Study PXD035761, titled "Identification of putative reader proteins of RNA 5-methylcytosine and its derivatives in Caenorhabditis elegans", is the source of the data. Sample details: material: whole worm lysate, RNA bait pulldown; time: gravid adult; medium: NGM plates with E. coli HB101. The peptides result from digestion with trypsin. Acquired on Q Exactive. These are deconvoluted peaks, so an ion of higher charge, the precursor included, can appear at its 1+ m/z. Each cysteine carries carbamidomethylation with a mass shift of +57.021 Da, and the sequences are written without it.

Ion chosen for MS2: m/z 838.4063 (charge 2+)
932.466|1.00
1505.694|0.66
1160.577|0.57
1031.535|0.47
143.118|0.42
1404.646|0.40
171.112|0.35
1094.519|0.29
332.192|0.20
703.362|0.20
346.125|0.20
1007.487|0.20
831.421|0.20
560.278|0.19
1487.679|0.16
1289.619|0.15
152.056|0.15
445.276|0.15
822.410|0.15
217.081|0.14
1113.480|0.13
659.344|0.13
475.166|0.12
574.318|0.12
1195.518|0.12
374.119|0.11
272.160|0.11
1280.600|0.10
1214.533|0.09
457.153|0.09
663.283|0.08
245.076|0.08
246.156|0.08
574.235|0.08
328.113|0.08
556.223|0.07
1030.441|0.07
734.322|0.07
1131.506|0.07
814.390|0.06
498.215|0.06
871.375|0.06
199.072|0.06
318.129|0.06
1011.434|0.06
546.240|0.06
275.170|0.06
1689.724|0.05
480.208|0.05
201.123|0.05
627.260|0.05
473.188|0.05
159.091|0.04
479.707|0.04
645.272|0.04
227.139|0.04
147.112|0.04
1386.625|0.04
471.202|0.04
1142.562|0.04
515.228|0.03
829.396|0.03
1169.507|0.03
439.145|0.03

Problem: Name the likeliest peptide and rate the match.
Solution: AVTN(+0.98)EEVTQEELGGAK, confident

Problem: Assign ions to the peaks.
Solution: 143.12 [a2]; 147.11 [y1]; 171.11 [b2]; 199.07 [int. TN(+0.98)-H2O]; 201.12 [y2-NH3]; 217.08 [int. TN(+0.98)]; 245.08 [int. N(+0.98)E]; 272.16 [b3]; 275.17 [y3]; 328.11 [int. TN(+0.98)E-H2O]; 332.19 [y4]; 346.13 [int. TN(+0.98)E]; 374.12 [int. N(+0.98)EE]; 445.28 [y5]; 473.19 [int. N(+0.98)EEV]; 475.17 [int. TN(+0.98)EE]; 498.22 [b5-H2O]; 574.32 [y6]; 627.26 [b6-H2O]; 645.27 [b6]; 703.36 [y7]; 814.39 [y8-NH3]; 829.40 [parent-H2O++]; 831.42 [y8]; 932.47 [y9]; 1031.54 [y10]; 1142.56 [y11-H2O]; 1160.58 [y11]; 1289.62 [y12]; 1386.63 [y13-H2O]; 1404.65 [y13]; 1487.68 [y14-H2O]; 1505.69 [y14]

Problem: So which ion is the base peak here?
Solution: The peak at m/z 932.466 comes from y9, that is, the last 9 residues (TQEELGGAK), charge 1+.

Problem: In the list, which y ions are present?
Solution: y1, y3, y4, y5, y6, y7, y8, y9, y10, y11, y12, y13 and y14.

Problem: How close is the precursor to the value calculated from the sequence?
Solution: The error is +1.9 ppm relative to the theoretical m/z of 838.4047.

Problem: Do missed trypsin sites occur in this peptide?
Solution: No missed sites.